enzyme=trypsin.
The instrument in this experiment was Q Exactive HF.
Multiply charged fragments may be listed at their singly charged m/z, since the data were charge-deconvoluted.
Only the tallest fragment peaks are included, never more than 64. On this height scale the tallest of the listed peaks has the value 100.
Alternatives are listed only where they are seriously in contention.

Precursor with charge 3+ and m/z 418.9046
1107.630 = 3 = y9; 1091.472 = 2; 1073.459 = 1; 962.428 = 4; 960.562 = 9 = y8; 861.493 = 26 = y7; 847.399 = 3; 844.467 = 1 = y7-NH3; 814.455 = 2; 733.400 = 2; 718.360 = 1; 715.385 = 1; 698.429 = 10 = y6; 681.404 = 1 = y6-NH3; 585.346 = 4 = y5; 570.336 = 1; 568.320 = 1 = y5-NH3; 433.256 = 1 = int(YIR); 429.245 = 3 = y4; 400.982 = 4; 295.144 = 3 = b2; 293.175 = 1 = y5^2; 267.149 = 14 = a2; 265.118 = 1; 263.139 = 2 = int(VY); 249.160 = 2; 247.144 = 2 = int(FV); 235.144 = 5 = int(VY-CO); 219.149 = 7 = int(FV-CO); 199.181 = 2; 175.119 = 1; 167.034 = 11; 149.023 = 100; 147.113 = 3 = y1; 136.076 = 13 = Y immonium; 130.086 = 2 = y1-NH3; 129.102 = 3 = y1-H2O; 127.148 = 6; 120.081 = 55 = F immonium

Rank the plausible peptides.
  FFVYIRPGQK	very high, 99%

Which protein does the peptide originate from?
Exosortase/archaeosortase family protein (NCAV_0569, A0A2K5AQ47), residues 499 to 508.

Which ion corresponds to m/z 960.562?
At m/z 960.562 the ion is y8, which denotes the last 8 residues (VYIRPGQK), charge 1+.